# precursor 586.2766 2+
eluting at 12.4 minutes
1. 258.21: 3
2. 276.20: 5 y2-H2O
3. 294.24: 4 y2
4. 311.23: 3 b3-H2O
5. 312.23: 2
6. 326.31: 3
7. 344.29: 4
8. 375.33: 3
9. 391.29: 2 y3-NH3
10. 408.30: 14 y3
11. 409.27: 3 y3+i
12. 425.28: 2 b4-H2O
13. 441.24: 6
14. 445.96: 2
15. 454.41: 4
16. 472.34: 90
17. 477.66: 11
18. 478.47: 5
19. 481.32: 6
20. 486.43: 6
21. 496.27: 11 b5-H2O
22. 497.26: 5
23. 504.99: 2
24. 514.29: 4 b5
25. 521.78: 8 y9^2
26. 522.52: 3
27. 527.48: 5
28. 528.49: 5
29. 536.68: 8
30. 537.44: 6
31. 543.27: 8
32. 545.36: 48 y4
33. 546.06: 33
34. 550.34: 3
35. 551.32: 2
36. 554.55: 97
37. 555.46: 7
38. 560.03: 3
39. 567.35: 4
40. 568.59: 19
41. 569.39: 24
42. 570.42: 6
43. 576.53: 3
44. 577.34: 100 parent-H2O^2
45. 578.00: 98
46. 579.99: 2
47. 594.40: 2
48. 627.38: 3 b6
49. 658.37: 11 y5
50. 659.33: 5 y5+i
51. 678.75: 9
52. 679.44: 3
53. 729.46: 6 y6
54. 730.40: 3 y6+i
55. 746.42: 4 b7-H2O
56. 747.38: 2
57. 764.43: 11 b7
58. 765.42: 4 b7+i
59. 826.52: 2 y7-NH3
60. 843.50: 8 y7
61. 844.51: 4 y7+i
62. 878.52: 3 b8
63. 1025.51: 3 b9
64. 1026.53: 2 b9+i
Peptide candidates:
  EAQNALHNM(+15.99)K (prob. 99%)
Precursor mass error: -5.6 ppm
Explained intensity: 35%
Bonds covered: 8 of 9
Protein match: CUGBP Elav-like family member 1 (CELF1, Q92879)
Location: 74-83
Neutral mass: 1170.539 Da
Termini: one end was not made by the enzyme

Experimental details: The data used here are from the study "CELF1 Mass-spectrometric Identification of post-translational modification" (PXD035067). Organism: Homo sapiens. GFP-trap immunoprecipitation of GFP-CELF1, SDS-PAGE gel excision (50-120 kDa), trypsin or chymotrypsin digestion; nano-LC C18 45 min gradient, Orbitrap Fusion Lumos DDA top 30, CID ion trap MS/MS; Mascot search with phospho and GlyGly modifications. Sample conditions: strain: MCF-10A; material: cells, GFP-CELF1 immunoprecipitate gel band; genotype: overexpression of GFP-tagged wild-type CELF1; extract: trypsin digest. The protease here was trypsin. Recorded with CID fragmentation (instrument: Orbitrap Fusion Lumos). Low-resolution MS/MS; allow 0.5 m/z on fragment masses.